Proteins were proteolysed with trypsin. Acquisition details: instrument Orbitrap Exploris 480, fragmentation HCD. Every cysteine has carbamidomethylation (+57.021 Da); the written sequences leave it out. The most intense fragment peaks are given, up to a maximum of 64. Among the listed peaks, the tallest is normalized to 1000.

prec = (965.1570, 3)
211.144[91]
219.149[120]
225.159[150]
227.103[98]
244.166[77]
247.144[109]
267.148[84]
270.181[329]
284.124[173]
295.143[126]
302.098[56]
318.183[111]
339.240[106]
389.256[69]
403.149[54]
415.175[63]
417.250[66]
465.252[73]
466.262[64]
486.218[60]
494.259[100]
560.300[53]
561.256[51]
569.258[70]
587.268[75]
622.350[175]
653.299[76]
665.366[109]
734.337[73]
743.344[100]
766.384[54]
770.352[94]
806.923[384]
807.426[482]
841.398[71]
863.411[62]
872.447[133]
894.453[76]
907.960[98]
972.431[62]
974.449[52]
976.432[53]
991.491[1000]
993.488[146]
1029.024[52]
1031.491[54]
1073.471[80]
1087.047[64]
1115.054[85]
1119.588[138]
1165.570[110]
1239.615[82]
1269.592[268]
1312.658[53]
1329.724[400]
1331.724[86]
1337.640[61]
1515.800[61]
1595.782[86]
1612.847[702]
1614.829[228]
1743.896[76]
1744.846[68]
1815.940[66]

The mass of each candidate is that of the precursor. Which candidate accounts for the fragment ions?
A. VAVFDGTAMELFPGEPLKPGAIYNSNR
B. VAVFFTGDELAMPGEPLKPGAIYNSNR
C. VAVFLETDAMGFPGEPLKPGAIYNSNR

Best fit: B
b and y ion matches: 15 for A, 20 for B and 15 for C.

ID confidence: 0.99
Annotated peaks: internal-PL (211.144) | internal-VF-CO (219.149) | internal-EP (227.103) | internal-VF (247.144) | internal-FF-CO (267.148) | b3 (270.181) | internal-PGE (284.124) | internal-FF (295.143) | internal-GDE (302.098) | internal-AVF (318.183) | internal-PLK (339.240) | a4 (389.256) | internal-TGDE (403.149) | b4 (417.250) | internal-AVFF (465.252) | internal-PGEPL (494.259) | y10 2+ (560.300) | y5 (653.299) | b6 (665.366) | y6 (766.384) | y15 2+ (806.923) | y15 2+ 13C (807.426) | y16 2+ (872.447) | y8 (894.453) | y17 2+ (907.960) | y9 (991.491) | b20 2+ (1029.024) | y21 2+ (1115.054) | y10 (1119.588) | y22 2+ (1165.570) | y24 2+ (1312.658) | y12 (1329.724) | y14 (1515.800) | y15 (1612.847) | y16 (1743.896)